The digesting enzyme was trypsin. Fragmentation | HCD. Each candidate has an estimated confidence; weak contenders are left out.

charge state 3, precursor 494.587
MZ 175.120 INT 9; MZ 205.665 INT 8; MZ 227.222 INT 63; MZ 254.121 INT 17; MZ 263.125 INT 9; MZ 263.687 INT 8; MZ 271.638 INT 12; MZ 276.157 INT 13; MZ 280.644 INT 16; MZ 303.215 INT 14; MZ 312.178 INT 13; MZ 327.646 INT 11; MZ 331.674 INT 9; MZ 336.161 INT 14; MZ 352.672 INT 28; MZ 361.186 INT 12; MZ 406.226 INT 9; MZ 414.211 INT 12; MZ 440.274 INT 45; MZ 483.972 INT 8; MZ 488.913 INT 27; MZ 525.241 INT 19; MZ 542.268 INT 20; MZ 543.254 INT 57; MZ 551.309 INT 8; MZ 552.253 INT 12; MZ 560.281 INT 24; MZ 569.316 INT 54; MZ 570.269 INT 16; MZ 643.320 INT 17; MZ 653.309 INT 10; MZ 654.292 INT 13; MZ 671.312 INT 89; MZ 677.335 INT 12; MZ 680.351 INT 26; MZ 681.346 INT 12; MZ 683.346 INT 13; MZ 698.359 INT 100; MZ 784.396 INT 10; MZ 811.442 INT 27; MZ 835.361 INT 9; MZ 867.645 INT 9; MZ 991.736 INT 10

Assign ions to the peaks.
263.125 b4-H2O 2+ | 276.157 y4-H2O 2+ | 303.215 y2 | 327.646 b5-NH3 2+ | 336.161 b5 2+ | 406.226 y6 2+ | 414.211 internal-REQ | 440.274 y3 | 488.913 precursor-NH3 3+ | 525.241 b4-H2O | 542.268 internal-REQQ | 543.254 b4 | 551.309 y4-H2O | 552.253 internal-EEHR | 569.316 y4 | 643.320 a5 | 671.312 b5 | 680.351 y5-H2O | 698.359 y5 | 784.396 b6 | 811.442 y6

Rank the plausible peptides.
  EREQQIEEHRK (99%)